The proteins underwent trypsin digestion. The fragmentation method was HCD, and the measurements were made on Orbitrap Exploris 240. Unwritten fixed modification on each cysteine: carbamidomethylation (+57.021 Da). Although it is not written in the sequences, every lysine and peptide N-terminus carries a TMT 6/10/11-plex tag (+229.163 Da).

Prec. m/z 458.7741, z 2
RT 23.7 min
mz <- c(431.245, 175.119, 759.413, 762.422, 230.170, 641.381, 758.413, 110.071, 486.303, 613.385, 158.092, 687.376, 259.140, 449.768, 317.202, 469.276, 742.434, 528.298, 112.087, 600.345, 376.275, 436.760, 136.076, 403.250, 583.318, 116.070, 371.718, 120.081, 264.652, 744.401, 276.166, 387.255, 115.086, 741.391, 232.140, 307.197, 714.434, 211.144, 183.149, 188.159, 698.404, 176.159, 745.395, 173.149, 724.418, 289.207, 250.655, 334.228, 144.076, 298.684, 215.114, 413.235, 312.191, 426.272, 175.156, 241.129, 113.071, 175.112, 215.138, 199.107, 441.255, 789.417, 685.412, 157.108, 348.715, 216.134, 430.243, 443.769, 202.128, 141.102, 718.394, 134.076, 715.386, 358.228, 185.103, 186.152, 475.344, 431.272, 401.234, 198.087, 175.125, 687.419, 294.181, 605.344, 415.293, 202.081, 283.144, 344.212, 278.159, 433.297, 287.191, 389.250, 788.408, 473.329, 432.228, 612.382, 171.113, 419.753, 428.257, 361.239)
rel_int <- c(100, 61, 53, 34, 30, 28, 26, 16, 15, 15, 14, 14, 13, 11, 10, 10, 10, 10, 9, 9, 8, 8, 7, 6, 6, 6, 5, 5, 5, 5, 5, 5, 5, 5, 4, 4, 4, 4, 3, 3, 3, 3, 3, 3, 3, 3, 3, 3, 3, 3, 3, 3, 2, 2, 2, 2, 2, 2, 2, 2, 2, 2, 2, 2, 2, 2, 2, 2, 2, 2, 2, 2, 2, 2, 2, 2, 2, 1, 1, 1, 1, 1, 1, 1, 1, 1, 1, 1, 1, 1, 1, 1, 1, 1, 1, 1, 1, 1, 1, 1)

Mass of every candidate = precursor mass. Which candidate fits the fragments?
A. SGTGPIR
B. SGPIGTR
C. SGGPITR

(C)
b and y ions matched to peaks: 4 for A, 6 for B and 10 for C.

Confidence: 95%
Peak assignments:
112.087  R-NH3 immonium
157.108  y1-H2O
158.092  y1-NH3
175.119  y1
183.149  internal PI-CO
211.144  internal PI
215.138  internal IT
230.170  intact tag
259.140  y2-NH3
276.166  y2
289.207  a1
294.181  internal PIT-H2O
312.191  internal PIT
317.202  b1
389.250  y3
403.250  a3
413.235  b3-H2O
431.245  b3
449.768  parent-H2O 2+
469.276  y4-NH3
486.303  y4
528.298  b4
583.318  y6-NH3
600.345  y6
613.385  a5
641.381  b5
714.434  a6
724.418  b6-H2O
742.434  b6